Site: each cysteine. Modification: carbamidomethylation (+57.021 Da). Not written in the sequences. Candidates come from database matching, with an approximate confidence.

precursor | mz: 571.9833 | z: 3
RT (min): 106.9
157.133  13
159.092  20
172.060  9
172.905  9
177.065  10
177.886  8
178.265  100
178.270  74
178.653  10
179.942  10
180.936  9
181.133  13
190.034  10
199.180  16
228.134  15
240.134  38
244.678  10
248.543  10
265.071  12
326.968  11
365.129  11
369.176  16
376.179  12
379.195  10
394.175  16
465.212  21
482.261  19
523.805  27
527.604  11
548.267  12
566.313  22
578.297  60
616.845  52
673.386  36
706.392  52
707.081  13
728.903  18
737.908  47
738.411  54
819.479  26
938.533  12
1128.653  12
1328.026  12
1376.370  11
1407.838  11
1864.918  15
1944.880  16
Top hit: [Gln->pyro-Glu]-QKELWNLLKIACSK
ID confidence: very strong, 99%
Chemical formula: C78H128N20O21S
Theoretical neutral mass: 1712.9284 Da
Precursor mass error: -0.2 ppm
Matched intensity: 52%
Bonds covered: 9 of 13
Taxon: Homo sapiens
Order not fixed by the main ion series: Q1-K2, N6-L7, C12-K14
Peak assignments:
159.092 → imm. W
228.134 → internal NL
240.134 → b2
369.176 → b3
394.175 → y3
465.212 → y4
482.261 → b4
523.805 → y9(2+)
566.313 → precursor-NH3(3+)
578.297 → y5
616.845 → y10(2+)
673.386 → y11(2+)
706.392 → y6
728.903 → y12-H2O(2+)
737.908 → y12(2+)
738.411 → y12(2+)+i
819.479 → y7

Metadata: The sample under study is from Homo sapiens. Crosslinking mass spectrometry was used to map how the IKKbeta kinase docks to a peptide from the disordered C-terminal region of IkBalpha that carries a YDDX motif. Monomeric IKKbeta mixed with the IkB peptide was crosslinked with either EDC or BS3, in replicates. The sample: material: recombinant IKKbeta with IkBalpha peptide. Protease for the digest: trypsin. The mass spectrometer was Orbitrap Fusion Lumos.